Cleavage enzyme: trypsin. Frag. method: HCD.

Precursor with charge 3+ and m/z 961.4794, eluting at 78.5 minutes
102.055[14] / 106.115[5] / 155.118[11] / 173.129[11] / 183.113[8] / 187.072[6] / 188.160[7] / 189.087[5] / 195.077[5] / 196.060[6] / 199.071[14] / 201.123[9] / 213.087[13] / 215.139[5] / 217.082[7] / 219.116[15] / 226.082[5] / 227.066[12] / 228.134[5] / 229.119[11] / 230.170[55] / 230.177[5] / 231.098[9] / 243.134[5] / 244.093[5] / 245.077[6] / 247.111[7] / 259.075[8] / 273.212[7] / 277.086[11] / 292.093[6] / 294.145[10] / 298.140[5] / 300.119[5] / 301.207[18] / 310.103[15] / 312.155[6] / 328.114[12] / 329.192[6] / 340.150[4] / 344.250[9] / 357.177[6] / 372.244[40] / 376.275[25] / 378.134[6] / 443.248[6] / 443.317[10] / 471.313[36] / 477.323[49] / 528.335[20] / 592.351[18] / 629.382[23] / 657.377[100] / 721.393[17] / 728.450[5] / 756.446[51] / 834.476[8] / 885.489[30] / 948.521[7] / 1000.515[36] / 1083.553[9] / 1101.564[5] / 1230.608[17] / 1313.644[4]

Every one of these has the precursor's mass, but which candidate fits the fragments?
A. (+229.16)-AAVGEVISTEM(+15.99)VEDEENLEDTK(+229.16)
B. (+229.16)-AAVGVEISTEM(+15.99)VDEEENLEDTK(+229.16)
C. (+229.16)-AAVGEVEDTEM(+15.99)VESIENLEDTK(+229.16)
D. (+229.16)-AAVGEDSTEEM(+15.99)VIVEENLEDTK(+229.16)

C - (+229.16)-AAVGEVEDTEM(+15.99)VESIENLEDTK(+229.16).

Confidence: confident
Annotated peaks: [(376.28, "y1"), (477.32, "y2"), (592.35, "y3"), (721.39, "y4"), (834.48, "y5"), (948.52, "y6"), (301.21, "b1"), (372.24, "b2"), (471.31, "b3"), (528.34, "b4"), (657.38, "b5"), (756.45, "b6"), (885.49, "b7"), (1000.52, "b8"), (1101.56, "b9"), (1230.61, "b10"), (1083.55, "b9-H2O"), (1313.64, "b11-CH4SO"), (273.21, "a1"), (344.25, "a2"), (443.32, "a3"), (629.38, "a5"), (728.45, "a6"), (173.13, "internal SI-CO"), (183.11, "internal SI-H2O"), (187.07, "internal GE"), (189.09, "internal DT-CO"), (199.07, "internal DT-H2O"), (201.12, "internal SI"), (213.09, "internal TE-H2O"), (215.14, "internal IE-CO"), (217.08, "internal DT"), (219.12, "internal M(+15.99)V-CO"), (226.08, "internal EN-H2O"), (227.07, "internal ED-H2O"), (228.13, "internal NL"), (229.12, "internal EV"), (231.10, "internal TE"), (243.13, "internal IE"), (244.09, "internal EN"), (245.08, "internal ED"), (247.11, "internal M(+15.99)V"), (259.08, "internal EM(+15.99)-H2O"), (277.09, "internal EM(+15.99)"), (357.18, "internal IEN"), (378.13, "internal TEM(+15.99)"), (102.06, "E immonium"), (230.17, "whole tag")]